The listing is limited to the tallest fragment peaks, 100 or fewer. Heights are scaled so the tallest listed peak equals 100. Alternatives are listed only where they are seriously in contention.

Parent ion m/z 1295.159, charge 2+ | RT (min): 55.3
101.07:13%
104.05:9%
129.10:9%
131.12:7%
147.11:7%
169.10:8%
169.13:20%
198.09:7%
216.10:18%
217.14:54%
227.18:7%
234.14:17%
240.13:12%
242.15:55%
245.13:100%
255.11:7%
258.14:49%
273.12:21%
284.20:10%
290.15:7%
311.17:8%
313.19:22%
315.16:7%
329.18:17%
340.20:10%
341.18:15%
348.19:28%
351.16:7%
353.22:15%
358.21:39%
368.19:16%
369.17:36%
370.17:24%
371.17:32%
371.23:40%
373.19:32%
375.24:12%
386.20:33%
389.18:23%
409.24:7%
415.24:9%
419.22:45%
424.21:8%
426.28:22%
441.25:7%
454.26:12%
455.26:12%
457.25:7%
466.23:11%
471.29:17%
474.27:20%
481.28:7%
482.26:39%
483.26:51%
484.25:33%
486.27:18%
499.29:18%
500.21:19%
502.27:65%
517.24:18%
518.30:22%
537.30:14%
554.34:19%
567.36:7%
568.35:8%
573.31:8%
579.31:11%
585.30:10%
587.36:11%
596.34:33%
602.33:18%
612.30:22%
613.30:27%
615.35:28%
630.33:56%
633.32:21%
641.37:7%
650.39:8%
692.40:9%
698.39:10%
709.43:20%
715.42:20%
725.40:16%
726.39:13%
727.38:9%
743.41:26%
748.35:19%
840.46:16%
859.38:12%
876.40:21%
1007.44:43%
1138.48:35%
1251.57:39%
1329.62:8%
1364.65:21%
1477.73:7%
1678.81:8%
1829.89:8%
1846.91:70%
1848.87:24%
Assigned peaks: 147.11 (y(1)), 234.14 (y(2)), 348.19 (y(3)), 419.22 (y(4)), 518.30 (y(5)), 633.32 (y(6)), 748.35 (y(7)), 876.40 (y(8)), 1007.44 (y(9)), 1138.48 (y(10)), 1251.57 (y(11)), 1364.65 (y(12)), 1477.73 (y(13)), 1678.81 (y(15)), 1846.91 (y(17)), 245.13 (b(2)), 358.21 (b(3)), 486.27 (b(4)), 573.31 (b(5)), 630.33 (b(6)), 743.41 (b(7)), 840.46 (b(8)), 129.10 (y(1)-H2O), 859.38 (y(8)-NH3), 1829.89 (y(17)-NH3), 613.30 (b(6)-NH3), 725.40 (b(7)-H2O), 217.14 (a(2)), 602.33 (a(6)), 715.42 (a(7)), 240.13 (int. SGI-H2O), 255.11 (int. QSG-H2O), 258.14 (int. SGI), 273.12 (int. QSG), 311.17 (int. LQS-H2O), 315.16 (int. SNI), 329.18 (int. LQS), 370.17 (int. PASN), 373.19 (int. MLQ), 386.20 (int. LQSG), 483.26 (int. PASNI), 596.34 (int. PASNII), 101.07 (imm. Q), 104.05 (imm. M)
Proposed peptide: LMLQSGIPASNIILMMQDDVANSK
Match confidence: firm, 99%
Modifications: none | Elemental formula: C110H189N29O36S3 | Explained intensity: 55% | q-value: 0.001 | Protein: Legumain (PCOR1329_LOCUS28974, A0ABN9SG09) | Precursor neutral mass: 2588.303 Da

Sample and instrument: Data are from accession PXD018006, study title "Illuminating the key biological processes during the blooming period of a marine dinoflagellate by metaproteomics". Sample species: Prorocentrum donghaiense. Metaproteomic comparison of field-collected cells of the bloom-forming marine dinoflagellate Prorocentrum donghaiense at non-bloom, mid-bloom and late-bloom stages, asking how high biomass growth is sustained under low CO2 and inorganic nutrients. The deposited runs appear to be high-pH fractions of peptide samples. Conditions of this sample: material: cells (field phytoplankton); setting: coastal sea, dinoflagellate bloom area; extract: tryptic peptides, high-pH reversed-phase fraction. The peptides come from proteins digested with trypsin. The measurements used Q Exactive HF as the mass spectrometer and HCD for fragmentation.